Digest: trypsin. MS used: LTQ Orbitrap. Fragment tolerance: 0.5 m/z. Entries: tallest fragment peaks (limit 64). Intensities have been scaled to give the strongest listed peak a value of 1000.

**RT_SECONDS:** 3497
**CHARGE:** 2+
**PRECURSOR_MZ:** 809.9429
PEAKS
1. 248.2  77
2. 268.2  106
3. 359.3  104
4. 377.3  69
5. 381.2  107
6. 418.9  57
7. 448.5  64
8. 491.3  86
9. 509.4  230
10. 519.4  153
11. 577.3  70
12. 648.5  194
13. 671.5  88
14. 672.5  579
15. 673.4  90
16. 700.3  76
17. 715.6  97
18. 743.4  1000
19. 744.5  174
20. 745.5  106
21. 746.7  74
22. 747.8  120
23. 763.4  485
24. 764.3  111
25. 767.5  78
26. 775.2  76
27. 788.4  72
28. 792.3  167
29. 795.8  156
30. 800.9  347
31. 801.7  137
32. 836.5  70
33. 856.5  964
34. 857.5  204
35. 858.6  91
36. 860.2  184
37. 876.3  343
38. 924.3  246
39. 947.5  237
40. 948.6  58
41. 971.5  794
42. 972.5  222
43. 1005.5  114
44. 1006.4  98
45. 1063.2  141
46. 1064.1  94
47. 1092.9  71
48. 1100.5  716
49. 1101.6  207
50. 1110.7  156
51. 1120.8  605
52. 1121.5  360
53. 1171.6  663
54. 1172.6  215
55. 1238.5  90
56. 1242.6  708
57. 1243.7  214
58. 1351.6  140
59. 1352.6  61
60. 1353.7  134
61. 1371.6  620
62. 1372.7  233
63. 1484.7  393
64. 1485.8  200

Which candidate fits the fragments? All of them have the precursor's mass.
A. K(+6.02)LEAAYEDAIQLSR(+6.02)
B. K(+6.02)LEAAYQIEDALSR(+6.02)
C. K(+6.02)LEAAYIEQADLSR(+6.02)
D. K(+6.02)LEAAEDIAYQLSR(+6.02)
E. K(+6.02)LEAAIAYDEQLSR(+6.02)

Candidate D. Compare the matched b and y ions: 16 for A, 14 for B, 16 for C, 23 for D and 17 for E.

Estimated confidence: high, 99%
Matched peaks:
743.4  y6
856.5  y7
971.5  y8
1100.5  y9
1242.6  y11
1171.6  y10
1371.6  y12
672.5  y5
763.4  b7
1484.7  y13
800.9  precursor-18^2+
876.3  b8
947.5  b9
1372.7  y12 iso1
509.4  y4
972.5  y8 iso1
1172.6  y10 iso1
1243.7  y11 iso1
1101.6  y9 iso1
857.5  y7 iso1
1485.8  y13 iso1
648.5  b6
744.5  y6 iso1
519.4  b5
1351.6  b12
1353.7  y12-18
764.3  b7 iso1
381.2  y3
268.2  y2
359.3  b3-18
673.4  y5 iso1
491.3  a5
248.2  b2
577.3  y10-18^2+
377.3  b3
1352.6  b12 iso1
948.6  b9 iso1